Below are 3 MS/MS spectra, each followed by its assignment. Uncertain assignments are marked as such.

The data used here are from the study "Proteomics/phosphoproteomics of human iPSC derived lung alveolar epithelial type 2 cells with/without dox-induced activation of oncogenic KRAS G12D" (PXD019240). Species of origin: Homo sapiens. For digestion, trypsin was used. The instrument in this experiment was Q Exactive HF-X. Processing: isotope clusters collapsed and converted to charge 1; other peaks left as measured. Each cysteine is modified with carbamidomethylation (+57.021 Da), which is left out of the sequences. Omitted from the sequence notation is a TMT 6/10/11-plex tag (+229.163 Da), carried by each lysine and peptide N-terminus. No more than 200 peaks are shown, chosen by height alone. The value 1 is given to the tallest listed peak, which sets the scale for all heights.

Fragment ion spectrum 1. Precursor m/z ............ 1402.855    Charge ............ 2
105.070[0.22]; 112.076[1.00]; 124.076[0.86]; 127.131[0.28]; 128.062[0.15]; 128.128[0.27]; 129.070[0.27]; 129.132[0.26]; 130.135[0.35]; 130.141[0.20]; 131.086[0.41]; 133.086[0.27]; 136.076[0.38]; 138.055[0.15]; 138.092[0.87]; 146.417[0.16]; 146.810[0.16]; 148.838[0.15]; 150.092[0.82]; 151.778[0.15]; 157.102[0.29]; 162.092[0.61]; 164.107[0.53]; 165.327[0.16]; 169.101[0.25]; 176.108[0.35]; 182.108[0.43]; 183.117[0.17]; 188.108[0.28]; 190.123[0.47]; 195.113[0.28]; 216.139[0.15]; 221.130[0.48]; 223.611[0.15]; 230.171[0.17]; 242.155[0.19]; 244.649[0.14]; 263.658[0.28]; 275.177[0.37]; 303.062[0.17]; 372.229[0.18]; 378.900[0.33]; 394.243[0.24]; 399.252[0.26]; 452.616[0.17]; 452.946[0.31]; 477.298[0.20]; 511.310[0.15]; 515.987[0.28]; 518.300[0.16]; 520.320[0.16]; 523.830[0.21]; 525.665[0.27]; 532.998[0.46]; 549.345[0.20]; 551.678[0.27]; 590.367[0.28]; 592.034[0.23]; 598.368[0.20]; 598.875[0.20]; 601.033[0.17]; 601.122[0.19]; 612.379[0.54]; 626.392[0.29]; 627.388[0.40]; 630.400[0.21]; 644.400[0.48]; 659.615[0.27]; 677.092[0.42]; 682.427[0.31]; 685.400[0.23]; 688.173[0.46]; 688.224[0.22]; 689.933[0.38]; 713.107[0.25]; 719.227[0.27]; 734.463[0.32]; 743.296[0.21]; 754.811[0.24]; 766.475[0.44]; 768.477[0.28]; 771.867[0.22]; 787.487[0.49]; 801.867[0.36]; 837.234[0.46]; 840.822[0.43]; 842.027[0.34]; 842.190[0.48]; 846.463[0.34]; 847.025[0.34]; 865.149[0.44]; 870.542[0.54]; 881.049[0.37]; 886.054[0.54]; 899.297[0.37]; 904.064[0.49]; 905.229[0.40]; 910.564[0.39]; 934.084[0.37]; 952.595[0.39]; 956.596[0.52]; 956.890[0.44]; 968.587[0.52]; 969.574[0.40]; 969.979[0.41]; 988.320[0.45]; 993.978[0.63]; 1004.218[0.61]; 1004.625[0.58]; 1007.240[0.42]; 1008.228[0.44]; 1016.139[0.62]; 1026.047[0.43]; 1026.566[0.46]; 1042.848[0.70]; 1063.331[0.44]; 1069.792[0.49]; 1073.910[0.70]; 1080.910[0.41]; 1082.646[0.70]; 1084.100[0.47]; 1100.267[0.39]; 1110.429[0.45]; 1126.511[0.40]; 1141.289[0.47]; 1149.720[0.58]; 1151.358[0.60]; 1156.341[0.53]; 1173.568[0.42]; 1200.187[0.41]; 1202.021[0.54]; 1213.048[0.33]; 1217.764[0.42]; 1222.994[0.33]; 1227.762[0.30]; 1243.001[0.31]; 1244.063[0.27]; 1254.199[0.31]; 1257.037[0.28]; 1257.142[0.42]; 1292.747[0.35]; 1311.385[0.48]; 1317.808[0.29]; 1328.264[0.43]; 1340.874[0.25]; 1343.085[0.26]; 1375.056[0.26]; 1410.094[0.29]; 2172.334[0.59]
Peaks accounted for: nothing assigned
Ranking: none found

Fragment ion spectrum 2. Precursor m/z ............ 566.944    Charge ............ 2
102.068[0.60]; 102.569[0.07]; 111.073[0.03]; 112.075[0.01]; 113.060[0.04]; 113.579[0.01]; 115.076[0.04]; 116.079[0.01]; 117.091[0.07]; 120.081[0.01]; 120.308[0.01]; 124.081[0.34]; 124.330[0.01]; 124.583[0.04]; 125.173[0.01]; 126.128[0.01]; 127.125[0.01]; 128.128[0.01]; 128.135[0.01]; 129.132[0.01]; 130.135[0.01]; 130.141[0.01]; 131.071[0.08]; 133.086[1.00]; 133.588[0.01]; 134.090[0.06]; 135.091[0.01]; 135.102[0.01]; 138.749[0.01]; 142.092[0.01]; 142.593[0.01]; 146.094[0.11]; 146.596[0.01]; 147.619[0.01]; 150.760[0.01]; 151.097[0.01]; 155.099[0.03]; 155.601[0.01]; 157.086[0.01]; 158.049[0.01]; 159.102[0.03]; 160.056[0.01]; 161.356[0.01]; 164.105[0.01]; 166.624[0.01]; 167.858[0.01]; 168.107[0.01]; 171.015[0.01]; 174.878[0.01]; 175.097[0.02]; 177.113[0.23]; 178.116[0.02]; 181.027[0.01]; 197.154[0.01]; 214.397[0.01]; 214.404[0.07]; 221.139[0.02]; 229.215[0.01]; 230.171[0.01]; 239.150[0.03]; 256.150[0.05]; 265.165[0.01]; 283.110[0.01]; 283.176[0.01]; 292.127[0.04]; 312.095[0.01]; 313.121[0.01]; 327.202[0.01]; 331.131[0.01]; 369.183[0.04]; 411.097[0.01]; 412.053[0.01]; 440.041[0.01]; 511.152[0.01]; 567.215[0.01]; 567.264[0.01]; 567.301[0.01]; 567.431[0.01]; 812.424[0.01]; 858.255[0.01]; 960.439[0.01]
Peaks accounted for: nothing assigned
Ranking: none found

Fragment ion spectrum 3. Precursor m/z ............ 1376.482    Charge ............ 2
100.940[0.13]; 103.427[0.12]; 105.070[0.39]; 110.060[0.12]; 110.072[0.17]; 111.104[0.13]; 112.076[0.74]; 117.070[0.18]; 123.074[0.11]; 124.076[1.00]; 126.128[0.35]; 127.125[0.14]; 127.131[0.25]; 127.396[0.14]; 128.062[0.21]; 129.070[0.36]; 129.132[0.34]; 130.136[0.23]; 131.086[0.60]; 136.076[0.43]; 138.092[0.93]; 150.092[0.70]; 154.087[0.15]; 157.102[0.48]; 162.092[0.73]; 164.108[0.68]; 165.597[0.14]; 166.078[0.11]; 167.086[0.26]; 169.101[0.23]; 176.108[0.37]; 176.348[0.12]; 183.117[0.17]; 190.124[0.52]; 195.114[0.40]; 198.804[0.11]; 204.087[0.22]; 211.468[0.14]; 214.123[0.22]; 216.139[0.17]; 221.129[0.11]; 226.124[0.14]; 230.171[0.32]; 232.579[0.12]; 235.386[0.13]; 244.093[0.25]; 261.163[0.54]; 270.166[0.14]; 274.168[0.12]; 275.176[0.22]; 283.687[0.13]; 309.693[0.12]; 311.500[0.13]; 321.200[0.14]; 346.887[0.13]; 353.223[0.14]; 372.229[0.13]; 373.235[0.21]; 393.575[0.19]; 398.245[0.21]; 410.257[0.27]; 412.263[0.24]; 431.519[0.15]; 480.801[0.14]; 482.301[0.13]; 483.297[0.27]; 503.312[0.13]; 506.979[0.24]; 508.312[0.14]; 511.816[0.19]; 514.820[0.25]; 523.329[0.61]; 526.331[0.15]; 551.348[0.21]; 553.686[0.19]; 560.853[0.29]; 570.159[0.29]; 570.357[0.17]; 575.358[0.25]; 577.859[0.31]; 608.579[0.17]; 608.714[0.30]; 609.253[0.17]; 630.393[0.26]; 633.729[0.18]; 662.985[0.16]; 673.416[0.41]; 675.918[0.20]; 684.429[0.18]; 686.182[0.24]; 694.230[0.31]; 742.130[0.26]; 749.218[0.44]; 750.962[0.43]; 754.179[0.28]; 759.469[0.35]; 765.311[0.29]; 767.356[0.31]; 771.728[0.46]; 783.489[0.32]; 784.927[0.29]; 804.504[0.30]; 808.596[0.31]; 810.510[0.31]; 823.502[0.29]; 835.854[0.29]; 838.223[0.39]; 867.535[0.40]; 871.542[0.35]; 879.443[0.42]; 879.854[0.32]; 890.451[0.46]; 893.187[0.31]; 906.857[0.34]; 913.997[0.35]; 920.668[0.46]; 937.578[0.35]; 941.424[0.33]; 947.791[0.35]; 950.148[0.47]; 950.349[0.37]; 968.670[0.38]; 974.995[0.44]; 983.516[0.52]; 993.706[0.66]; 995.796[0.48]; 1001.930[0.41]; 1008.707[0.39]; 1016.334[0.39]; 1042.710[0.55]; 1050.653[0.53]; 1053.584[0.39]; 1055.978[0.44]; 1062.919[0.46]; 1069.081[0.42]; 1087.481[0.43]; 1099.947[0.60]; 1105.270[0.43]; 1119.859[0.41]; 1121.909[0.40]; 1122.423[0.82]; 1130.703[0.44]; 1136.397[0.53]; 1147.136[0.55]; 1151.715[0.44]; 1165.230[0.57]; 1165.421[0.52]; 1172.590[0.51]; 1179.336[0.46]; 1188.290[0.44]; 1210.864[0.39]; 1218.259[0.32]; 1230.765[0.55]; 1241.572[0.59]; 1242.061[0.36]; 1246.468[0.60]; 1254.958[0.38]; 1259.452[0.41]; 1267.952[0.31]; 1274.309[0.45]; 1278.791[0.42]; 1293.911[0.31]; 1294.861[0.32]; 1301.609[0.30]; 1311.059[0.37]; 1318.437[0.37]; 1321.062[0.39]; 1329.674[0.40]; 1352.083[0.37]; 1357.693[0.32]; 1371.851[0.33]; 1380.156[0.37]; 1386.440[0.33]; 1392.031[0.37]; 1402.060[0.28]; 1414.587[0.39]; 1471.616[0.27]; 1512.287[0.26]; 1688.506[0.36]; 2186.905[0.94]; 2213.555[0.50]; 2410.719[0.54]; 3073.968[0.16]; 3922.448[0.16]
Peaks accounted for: nothing assigned
Ranking: no reliable match